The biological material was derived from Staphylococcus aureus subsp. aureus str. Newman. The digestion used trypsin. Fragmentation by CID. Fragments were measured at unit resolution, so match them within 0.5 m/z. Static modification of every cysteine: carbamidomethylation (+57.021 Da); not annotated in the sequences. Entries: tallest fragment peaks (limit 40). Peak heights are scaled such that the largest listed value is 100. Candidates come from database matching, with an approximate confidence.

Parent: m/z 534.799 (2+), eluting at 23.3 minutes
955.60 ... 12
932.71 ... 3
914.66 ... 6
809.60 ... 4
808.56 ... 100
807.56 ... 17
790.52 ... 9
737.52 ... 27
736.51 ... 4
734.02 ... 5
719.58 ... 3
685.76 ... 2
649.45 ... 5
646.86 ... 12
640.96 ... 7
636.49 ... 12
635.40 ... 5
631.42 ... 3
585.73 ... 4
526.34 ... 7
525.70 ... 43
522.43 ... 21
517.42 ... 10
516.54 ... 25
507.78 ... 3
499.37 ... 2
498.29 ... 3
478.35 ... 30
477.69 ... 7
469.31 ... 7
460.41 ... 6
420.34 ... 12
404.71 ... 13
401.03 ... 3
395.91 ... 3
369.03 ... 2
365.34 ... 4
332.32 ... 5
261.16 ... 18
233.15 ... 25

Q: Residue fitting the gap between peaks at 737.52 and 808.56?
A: The match is alanine (A): gap 71.04, residue mass 71.04.

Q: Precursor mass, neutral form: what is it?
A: 1067.583 Da [(m/z − 1.00728) × 2].

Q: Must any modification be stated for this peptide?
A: Yes. Present: a heavy SILAC label on K7 and a heavy SILAC label on K9.

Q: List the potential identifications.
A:
1. IFATTDK[Label:13C(6)15N(2)]EK[Label:13C(6)15N(2)] (very high)

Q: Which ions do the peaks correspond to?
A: 233.15 a2; 261.16 b2; 332.32 b3; 404.71 y7^2+; 420.34 y3; 478.35 y8^2+; 525.70 prec-18^2+; 631.42 b6-18; 636.49 y5; 649.45 b6; 719.58 y6-18; 737.52 y6; 790.52 y7-18; 808.56 y7; 809.60 y7 isotope; 914.66 b8; 955.60 y8

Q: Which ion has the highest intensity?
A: You are looking at y7 at m/z 808.56, which corresponds to the last 7 residues (ATTDKEK), charge 1+.

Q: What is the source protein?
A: Glucose-6-phosphate isomerase (pgi, A6QFH3), residues 170 to 178.